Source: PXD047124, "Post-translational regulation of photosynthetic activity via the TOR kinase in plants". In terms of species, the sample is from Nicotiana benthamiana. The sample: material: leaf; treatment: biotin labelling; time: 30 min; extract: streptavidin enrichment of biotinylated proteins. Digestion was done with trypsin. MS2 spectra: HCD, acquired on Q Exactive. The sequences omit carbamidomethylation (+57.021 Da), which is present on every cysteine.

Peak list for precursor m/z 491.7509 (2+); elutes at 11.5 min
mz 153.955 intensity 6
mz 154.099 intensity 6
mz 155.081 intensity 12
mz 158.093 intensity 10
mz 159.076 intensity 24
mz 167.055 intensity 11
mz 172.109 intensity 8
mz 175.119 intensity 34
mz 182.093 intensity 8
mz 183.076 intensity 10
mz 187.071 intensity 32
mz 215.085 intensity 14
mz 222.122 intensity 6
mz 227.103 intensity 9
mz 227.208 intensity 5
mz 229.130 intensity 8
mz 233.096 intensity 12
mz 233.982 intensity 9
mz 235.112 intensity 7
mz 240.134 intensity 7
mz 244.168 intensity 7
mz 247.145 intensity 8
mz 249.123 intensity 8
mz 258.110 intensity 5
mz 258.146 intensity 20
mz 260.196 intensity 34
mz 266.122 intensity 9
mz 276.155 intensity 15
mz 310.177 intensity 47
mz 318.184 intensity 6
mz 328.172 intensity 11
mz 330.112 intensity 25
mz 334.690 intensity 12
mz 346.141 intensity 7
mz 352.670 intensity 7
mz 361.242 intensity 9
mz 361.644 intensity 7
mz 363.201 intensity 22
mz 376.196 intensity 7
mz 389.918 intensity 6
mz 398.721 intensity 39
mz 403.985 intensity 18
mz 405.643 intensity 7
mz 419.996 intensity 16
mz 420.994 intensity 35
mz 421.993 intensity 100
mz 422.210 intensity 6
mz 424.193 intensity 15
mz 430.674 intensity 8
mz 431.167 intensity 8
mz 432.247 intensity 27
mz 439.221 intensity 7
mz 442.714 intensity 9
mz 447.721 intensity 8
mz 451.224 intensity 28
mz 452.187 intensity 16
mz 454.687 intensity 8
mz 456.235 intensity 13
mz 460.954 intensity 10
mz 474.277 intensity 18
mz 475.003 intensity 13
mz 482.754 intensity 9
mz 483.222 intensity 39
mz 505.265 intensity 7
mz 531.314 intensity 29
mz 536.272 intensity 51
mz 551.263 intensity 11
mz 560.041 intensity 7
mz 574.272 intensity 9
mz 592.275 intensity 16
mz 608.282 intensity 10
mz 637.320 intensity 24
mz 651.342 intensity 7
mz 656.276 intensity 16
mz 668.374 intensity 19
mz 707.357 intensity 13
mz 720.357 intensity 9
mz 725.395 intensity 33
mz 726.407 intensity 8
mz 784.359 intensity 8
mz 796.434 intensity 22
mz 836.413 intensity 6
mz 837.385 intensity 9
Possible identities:
* ADAGHVGVEK [0.99]
Mods: none; Molecular formula: C41H67N13O15; Intensity explained: 31%; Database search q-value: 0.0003; Observed mass: 981.487 Da
Matched peaks:
| m/z | ion |
|---|---|
| 276.155 | y_2 |
| 432.247 | y_4 |
| 531.314 | y_5 |
| 668.374 | y_6 |
| 334.690 | y_6^2 |
| 725.395 | y_7 |
| 363.201 | y_7^2 |
| 796.434 | y_8 |
| 398.721 | y_8^2 |
| 456.235 | y_9^2 |
| 187.071 | b_2 |
| 258.110 | b_3 |
| 452.187 | b_5 |
| 551.263 | b_6 |
| 608.282 | b_7 |
| 707.357 | b_8 |
| 258.146 | y_2-H2O |
| 651.342 | y_6-NH3 |
| 447.721 | y_9-NH3^2 |
| 159.076 | a_2 |
| 424.193 | a_5 |
| 482.754 | parent-H2O^2 |